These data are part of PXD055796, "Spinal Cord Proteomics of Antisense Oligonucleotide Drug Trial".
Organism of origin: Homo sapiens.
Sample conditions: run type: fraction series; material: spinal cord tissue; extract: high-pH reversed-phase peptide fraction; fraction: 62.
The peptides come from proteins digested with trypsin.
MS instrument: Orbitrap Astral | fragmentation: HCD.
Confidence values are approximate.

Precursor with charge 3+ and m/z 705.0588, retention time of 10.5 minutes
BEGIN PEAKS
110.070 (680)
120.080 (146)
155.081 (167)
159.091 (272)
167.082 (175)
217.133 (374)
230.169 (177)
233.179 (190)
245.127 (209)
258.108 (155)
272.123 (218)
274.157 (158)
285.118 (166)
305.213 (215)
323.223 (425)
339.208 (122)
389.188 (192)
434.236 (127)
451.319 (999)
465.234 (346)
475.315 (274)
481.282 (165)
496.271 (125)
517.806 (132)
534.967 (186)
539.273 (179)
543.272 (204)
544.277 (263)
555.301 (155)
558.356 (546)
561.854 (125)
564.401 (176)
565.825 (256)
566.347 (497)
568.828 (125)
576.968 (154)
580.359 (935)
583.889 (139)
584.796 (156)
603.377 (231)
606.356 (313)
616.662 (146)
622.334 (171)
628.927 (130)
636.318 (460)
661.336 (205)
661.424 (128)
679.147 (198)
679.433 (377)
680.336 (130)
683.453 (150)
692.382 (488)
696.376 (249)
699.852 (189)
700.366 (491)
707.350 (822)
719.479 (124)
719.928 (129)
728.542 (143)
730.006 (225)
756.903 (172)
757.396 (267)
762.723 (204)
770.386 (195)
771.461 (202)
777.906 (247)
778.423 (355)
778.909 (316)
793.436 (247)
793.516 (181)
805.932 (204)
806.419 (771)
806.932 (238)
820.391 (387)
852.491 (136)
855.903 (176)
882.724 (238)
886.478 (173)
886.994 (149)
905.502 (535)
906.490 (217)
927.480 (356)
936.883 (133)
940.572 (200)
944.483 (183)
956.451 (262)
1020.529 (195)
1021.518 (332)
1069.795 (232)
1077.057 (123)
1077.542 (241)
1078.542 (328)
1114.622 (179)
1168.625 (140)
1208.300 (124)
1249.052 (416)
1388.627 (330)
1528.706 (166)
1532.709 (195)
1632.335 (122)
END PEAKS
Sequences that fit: {"[TMTpro]-SEN[Deamidated]AVVDGPFLVEK[TMTpro]": "98%"}
Mods: a TMTpro tag on the N-terminus, deamidation on N3 and a TMTpro tag on K14 | Molecular formula: C83[13C]14H155N17[15N]4O30 | Monoisotopic mass: 2112.1600 Da | Precursor error: -2.6 ppm | Backbone bonds with an ion: 9 of 13 | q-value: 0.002 | Source protein: NHL repeat-containing protein 2 (NHLRC2, Q8NBF2) | Organism: Homo sapiens | Measured neutral mass: 2112.155 Da | Order taken from the database: S1-N3, P9-L11
Assignments:
- 120.080: immonium F
- 272.123: VDG internal
- 305.213: whole tag
- 451.319: y1
- 580.359: y2
- 636.318: b3
- 661.424: y3-H2O
- 679.433: y3
- 707.350: b4
- 806.419: b5
- 905.502: b6
- 1020.529: b7
- 1077.542: b8